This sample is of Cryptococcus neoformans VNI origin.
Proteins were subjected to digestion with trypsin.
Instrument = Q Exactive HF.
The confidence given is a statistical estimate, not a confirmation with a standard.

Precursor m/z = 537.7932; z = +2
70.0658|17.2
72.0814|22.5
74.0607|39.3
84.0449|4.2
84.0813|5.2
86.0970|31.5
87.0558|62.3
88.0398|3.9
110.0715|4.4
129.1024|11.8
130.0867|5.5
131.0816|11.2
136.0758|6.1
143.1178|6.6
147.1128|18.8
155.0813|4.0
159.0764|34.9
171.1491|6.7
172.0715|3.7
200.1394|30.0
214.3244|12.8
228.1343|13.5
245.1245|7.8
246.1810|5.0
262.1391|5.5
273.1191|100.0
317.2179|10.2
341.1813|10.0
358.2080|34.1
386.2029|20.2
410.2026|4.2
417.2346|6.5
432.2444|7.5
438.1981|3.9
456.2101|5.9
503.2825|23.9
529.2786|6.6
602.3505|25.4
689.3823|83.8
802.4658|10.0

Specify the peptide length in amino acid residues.
11 residues long.

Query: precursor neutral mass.
Subtract 1.00728 from the m/z and multiply the result by 2: 1073.572 Da.

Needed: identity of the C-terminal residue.
Residue: lysine (K).

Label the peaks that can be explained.
147.11 y1 | 246.18 y2 | 317.22 y3 | 432.24 y4 | 503.28 y5 | 602.35 y6 | 689.38 y7 | 802.47 y8 | 159.08 b2 | 273.12 b3 | 386.20 b4 | 129.10 y1-H2O | 130.09 y1-NH3 | 456.21 b5-NH3 | 74.06 a1 | 131.08 a2 | 245.12 a3 | 358.21 a4 | 529.28 p-NH3^2 | 172.07 int(GN) | 200.14 int(NI-CO) | 228.13 int(NI) | 72.08 Imm-V | 84.08 Imm-K-NH3 | 86.10 Imm-L/I | 87.06 Imm-N | 88.04 Imm-D

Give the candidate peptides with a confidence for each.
{"TGNISVADAVK": "99%"}

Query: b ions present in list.
b2, b3 and b4.